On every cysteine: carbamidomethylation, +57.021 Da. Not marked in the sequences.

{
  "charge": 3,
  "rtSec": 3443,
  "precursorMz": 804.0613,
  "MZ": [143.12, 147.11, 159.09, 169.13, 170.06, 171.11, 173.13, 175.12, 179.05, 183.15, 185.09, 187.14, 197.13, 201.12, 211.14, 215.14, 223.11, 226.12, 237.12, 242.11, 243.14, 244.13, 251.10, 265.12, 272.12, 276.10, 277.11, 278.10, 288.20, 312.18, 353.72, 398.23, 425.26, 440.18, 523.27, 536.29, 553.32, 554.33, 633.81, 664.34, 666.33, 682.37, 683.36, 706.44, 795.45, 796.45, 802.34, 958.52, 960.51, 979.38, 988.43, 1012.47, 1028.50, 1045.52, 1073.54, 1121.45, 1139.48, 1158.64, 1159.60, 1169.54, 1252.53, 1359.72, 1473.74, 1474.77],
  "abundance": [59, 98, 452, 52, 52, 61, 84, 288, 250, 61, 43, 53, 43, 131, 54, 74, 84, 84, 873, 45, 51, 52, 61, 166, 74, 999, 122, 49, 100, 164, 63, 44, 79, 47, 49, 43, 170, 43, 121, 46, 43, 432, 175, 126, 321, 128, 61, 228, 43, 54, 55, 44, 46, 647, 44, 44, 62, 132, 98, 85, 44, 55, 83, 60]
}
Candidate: TYWEDNKN[Deamidated]SLISYLEQIHR
P(correct): 50%
Could also be: TYWEDN[Deamidated]KNSLISYLEQIHR (35%); none of these (15%)
Too few site-determining ions to place the modification firmly.
Source protein: Carboxypeptidase E (CPE, P16870) | Residues: 356-374 | Observed mass: 2409.162 Da
Annotated peaks under the best match: [(159.09, "immonium W"), (173.13, "SL-CO internal"), (175.12, "y1"), (201.12, "SL internal"), (215.14, "LE-CO internal"), (223.11, "SY-CO internal"), (237.12, "a2"), (243.14, "LE internal"), (244.13, "KN[Deamidated] internal"), (251.10, "SY internal"), (265.12, "b2"), (312.18, "y2"), (398.23, "y6(2+)"), (425.26, "y3"), (523.27, "y8(2+)"), (536.29, "y4-NH3"), (553.32, "y4"), (664.34, "y5-H2O"), (682.37, "y5"), (795.45, "y6"), (958.52, "y7"), (1028.50, "y8-NH3"), (1045.52, "y8"), (1073.54, "y17(2+)"), (1121.45, "b9-H2O"), (1139.48, "b9"), (1158.64, "y9"), (1252.53, "b10")]

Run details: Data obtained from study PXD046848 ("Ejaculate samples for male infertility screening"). Organism of origin: Homo sapiens. Cleaved with trypsin. Measurements were performed with Q Exactive HF as the instrument.